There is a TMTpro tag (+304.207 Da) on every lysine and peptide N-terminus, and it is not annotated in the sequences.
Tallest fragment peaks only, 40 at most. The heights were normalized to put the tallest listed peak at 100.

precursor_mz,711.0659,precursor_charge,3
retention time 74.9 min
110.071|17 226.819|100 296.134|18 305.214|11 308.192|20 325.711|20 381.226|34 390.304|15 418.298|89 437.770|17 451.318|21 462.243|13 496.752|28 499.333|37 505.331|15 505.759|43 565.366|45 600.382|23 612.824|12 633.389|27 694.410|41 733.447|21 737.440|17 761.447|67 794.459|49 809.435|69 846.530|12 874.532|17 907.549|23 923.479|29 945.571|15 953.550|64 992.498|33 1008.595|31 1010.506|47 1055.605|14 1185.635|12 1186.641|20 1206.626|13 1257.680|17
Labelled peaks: 953.550 = y8, 1185.635 = y10, 418.298 = b1, 505.331 = b2, 633.389 = b3, 761.447 = b4, 874.532 = b5, 945.571 = b6, 1257.680 = b9-NH3, 390.304 = a1, 305.214 = tag ion, 1186.641 = y10 M+1
Peptide matches:
1) LSQQLAMTPQLQQAIR via the M+1 peak: 0.15
2) LSQQLAMTPQLQQ[Deamidated]AIR: 0.10
3) LSQQLAMTPQ[Deamidated]LQQAIR: 0.10
4) LSQQLAMTPQLQ[Deamidated]QAIR: 0.10
Neutral mass: 2130.176 Da (M+1 peak)

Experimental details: Cleavage enzyme: trypsin. MS/MS acquired on Orbitrap Fusion Lumos.